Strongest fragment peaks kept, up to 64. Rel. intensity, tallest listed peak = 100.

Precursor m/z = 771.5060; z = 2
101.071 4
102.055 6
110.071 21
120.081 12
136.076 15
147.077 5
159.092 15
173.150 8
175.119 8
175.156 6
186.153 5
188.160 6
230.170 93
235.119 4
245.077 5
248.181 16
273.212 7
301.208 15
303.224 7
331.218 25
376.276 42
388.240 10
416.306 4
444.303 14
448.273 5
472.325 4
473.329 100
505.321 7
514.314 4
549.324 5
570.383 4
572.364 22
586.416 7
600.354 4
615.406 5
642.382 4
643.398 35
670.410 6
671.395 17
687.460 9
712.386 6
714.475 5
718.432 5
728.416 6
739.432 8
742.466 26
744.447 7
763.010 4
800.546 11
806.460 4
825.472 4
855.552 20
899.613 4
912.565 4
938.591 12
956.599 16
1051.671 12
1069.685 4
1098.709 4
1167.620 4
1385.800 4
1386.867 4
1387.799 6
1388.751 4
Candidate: (tmt)-TIQAVLTIPK(tmt) - 99%
Mods: a TMT 6/10/11-plex tag on the N-terminus and a TMT 6/10/11-plex tag on K10 | Chemical formula: C66[13C]8H130N14[15N]2O18 | Theoretical neutral mass: 1540.9958 Da | Precursor mass error: +1.1 ppm | Intensity explained: 62% | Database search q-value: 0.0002 | Measured neutral mass: 1540.997 Da | Residues whose order the peaks leave open: none
Fragment assignments:
101.071 4 imm. Q
102.055 6 ?
110.071 21 ?
120.081 12 ?
136.076 15 ?
147.077 5 ?
159.092 15 ?
173.150 8 ?
175.119 8 ?
175.156 6 ?
186.153 5 ?
188.160 6 ?
230.170 93 intact tag
235.119 4 ?
245.077 5 ?
248.181 16 ?
273.212 7 ?
301.208 15 ?
303.224 7 a(1)
331.218 25 b(1)
376.276 42 y(1)
388.240 10 ?
416.306 4 a(2)
444.303 14 b(2)
448.273 5 ?
472.325 4 ?
473.329 100 y(2)
505.321 7 ?
514.314 4 ?
549.324 5 ?
570.383 4 ?
572.364 22 b(3)
586.416 7 y(3)
600.354 4 ?
615.406 5 a(4)
642.382 4 ?
643.398 35 b(4)
670.410 6 ?
671.395 17 ?
687.460 9 y(4)
712.386 6 ?
714.475 5 a(5)
718.432 5 ?
728.416 6 ?
739.432 8 ?
742.466 26 b(5)
744.447 7 ?
763.010 4 ?
800.546 11 y(5)
806.460 4 ?
825.472 4 ?
855.552 20 b(6)
899.613 4 y(6)
912.565 4 ?
938.591 12 b(7)-H2O
956.599 16 b(7)
1051.671 12 b(8)-H2O
1069.685 4 b(8)
1098.709 4 y(8)
1167.620 4 ?
1385.800 4 ?
1386.867 4 ?
1387.799 6 ?
1388.751 4 ?
Looks chimeric with: (tmt)-AFTYINLDK(tmt)/2 at m/z 771.95, with 448.273 [b(2)] | 549.324 [b(3)] | 712.386 [b(4)] | 718.432 [y(4)] | 825.472 [b(5)] | 1167.620 [b(8)]

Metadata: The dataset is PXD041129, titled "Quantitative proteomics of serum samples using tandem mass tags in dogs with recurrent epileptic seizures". Source species: Canis lupus. The sample: material: serum. The digestion used trypsin. The spectra were recorded on Q Exactive.